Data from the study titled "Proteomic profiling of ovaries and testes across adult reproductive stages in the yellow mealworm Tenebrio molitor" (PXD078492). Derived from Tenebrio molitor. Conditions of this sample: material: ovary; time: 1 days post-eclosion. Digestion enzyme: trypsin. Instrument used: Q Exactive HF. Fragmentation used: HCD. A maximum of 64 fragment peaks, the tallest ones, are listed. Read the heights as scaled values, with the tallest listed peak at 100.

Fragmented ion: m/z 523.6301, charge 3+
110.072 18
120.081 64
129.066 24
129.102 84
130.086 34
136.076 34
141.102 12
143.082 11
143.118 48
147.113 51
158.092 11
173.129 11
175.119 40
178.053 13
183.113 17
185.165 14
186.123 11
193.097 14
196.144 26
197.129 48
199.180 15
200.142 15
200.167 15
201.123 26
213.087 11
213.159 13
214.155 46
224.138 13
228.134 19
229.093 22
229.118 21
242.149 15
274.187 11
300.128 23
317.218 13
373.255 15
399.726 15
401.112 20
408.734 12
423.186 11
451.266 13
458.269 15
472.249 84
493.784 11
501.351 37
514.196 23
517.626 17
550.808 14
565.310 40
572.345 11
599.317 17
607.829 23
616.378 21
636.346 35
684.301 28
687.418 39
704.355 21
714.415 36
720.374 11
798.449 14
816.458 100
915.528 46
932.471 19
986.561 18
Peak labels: 175.119: y1 +R, 274.187: y2 +V, 373.255: y3 +V, 501.351: y4 +K, 616.378: y5 +D, 687.418: y6 +A, 816.458: y7 +E, 408.734: y7^2+, 915.528: y8 +V, 458.269: y8^2+, 986.561: y9 +A, 493.784: y9^2+, 550.808: y10^2+ +N, 607.829: y11^2+ +N, 242.149: b2 +QI, 158.092: y1-NH3, 798.449: y7-H2O, 399.726: y7-H2O^2+, 599.317: y11-NH3^2+, 224.138: b2-H2O, 451.266: b4-H2O, 565.310: b5-H2O, 636.346: b6-H2O, 214.155: a2, 517.626: parent-H2O^3+, 300.128: internal-NNA
Plausible peptides:
1) QIINNAVEADKVVR, very strong
Calculated mass: 1567.8682 Da
Precursor error: +0.2 ppm
Explained intensity: 41%
Bonds covered: 12 of 13
Neutral mass: 1567.868 Da